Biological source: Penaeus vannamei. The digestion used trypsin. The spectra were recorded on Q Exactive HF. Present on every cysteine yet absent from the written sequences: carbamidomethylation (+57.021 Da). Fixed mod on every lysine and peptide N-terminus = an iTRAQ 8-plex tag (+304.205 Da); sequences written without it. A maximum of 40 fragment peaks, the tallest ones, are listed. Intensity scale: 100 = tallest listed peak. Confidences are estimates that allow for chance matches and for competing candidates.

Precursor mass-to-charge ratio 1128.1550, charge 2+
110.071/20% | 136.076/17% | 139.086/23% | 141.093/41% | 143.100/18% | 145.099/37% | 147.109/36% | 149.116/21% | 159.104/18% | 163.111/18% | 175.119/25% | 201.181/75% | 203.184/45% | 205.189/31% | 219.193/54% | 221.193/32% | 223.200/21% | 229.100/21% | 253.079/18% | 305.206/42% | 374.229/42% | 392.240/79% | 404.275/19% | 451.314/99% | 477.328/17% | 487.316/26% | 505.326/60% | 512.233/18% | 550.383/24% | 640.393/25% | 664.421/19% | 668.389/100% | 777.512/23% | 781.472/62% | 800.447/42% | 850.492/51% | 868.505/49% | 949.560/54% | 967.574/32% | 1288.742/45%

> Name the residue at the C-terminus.
Lysine, written K.

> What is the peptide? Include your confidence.
SIYISVPLADDLNVK, almost certain

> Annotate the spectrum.
668.389 b3
451.314 y1
392.240 b1
781.472 b4
505.326 b2
949.560 b6-H2O
850.492 b5-H2O
868.505 b5
1288.742 y9
967.574 b6
487.316 b2-H2O
640.393 a3
550.383 y2
777.512 y4
664.421 y3
512.233 int(PLADD)
477.328 a2
136.076 imm. Y

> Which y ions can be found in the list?
y1, y2, y3, y4 and y9.

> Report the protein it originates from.
Alpha glucosidase (glu, Q9NFY8), residues 898 to 912 (other genes whose proteins hold it: 1).

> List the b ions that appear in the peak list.
b1, b2, b3, b4, b5 and b6.